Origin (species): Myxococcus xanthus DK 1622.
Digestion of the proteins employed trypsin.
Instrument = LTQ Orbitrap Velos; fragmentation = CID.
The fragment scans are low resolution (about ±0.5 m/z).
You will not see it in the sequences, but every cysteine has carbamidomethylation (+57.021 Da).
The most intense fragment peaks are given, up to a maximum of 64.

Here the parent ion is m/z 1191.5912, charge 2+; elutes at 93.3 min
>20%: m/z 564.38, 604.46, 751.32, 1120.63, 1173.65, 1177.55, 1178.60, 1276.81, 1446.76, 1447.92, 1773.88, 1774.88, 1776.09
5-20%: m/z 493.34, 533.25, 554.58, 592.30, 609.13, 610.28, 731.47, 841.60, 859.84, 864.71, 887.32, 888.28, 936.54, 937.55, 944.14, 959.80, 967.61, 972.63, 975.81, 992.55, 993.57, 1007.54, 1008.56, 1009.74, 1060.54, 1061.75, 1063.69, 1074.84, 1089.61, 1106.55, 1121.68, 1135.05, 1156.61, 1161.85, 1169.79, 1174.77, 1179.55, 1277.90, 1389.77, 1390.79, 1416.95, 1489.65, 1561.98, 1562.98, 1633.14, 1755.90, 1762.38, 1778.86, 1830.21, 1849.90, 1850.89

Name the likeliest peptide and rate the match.
YAFNLPDDGLVGQQLFAGEATR (prob. 0.99)

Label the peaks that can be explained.
y17 iso1 = 1774.88 | y17 = 1773.88 | y11 = 1177.55 | y11 iso1 = 1178.60 | y12 = 1276.81 | y14 = 1446.76 | y6 = 604.46 | y14 iso1 = 1447.92 | y10 = 1120.63 | y7 = 751.32 | y20^2 = 1074.84 | y8 = 864.71 | b10 = 1106.55 | y18^2 = 944.14 | b5-NH3 = 592.30 | b8 = 936.54 | y12 iso1 = 1277.90 | b5 = 609.13 | y9 = 992.55 | b13 = 1390.79 | b10-NH3 = 1089.61 | y17-H2O = 1755.90 | b16 = 1778.86 | b17 iso1 = 1850.89 | y10 iso1 = 1121.68 | y13 = 1389.77 | b17 = 1849.90 | y15 = 1561.98 | y5 = 533.25 | b8 iso1 = 937.55